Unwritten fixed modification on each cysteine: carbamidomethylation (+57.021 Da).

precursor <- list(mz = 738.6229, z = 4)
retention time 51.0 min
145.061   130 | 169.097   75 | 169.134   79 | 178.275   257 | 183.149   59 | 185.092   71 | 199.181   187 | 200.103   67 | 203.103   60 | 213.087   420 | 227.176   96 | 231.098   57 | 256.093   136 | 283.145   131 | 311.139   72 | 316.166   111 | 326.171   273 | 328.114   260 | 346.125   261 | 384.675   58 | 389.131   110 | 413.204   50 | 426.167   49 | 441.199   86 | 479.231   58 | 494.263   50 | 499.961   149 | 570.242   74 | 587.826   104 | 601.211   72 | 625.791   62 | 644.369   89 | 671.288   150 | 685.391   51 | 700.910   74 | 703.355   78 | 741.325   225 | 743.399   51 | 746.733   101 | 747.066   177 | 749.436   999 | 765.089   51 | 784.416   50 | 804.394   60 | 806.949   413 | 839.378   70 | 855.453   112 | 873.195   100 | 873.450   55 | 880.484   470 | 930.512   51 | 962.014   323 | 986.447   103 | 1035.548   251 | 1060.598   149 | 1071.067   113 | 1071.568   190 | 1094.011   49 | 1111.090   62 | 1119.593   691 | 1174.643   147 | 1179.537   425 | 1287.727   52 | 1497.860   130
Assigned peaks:
1060.598,y9
1174.643,y10 +N
587.826,y10^2
1287.727,y11 +I
644.369,y11^2
700.910,y12^2 +L
1497.860,y13 +P
749.436,y13^2
499.961,y13^3
806.949,y14^2 +D
880.484,y15^2 +F
962.014,y16^2 +Y
1035.548,y17^2 +F
1071.067,y18^2 +A
1119.593,y19^2 +P
746.733,y19^3
145.061,b1 +(carb)-T
389.131,b3 +ED
601.211,b5 +PD
1111.090,y19-17^2
256.093,b2-18
169.097,int(PA)
185.092,int(DP-28)
199.181,int(LI-28)
213.087,int(DP)
227.176,int(LI)
283.145,int(FY-28)
311.139,int(FY)
316.166,int(PAF)
326.171,int(PDL)
328.114,int(DPD)
426.167,int(YFD)
441.199,int(DPDL)
479.231,int(PAFY)
494.263,int(PDLPA)
741.325,int(PAFYFD)
747.066,y19^3 13C
1071.568,y18^2 13C
Top candidate: (carb)-TEDPDLPAFYFDPLINPISHRHSVK, very low, 35%

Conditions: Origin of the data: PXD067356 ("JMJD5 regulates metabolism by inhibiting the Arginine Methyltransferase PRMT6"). Species listed for the study: Homo sapiens and Mus musculus. Conditions of this sample: genotype: JMJD5 wild type. Enzyme used for proteolysis: trypsin. Data were collected with HCD fragmentation on Orbitrap Fusion Lumos.